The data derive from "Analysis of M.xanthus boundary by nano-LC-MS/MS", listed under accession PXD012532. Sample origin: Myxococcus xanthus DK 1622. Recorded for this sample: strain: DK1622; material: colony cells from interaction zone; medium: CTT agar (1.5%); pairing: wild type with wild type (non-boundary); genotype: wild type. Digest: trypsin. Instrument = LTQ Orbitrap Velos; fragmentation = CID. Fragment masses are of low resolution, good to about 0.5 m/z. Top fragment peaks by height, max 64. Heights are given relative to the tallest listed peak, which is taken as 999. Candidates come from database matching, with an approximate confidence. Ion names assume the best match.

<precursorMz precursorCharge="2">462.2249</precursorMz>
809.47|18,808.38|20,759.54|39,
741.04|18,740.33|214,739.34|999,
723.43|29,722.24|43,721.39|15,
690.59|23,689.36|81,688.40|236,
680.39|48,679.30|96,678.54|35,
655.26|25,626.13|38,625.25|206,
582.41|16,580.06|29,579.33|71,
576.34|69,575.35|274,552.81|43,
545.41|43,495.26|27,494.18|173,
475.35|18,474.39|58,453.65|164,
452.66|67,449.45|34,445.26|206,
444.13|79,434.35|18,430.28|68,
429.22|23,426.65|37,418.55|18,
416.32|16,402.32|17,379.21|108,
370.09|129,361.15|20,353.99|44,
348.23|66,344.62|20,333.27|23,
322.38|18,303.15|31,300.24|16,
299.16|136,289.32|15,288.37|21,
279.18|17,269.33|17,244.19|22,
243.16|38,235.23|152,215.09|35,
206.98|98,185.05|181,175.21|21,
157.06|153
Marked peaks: 157.06 [y1-H2O or a2]; 175.21 [y1]; 185.05 [b2]; 299.16 [b3]; 370.09 [y6++]; 379.21 [y3]; 426.65 [y7++]; 430.28 [b4]; 494.18 [y4]; 495.26 [y4 iso1]; 625.25 [y5]; 626.13 [y5 iso1]; 722.24 [y6-NH3]; 739.34 [y6]; 740.33 [y6 iso1]
Peptide candidates:
  AINMDGFR | 99%
Modifications: none | Monoisotopic mass: 922.4331 Da | Cleavages seen: 6 of 7 | Measured neutral mass: 922.435 Da | Termini: one end was not made by the enzyme | Residues whose order the peaks leave open: G6-F7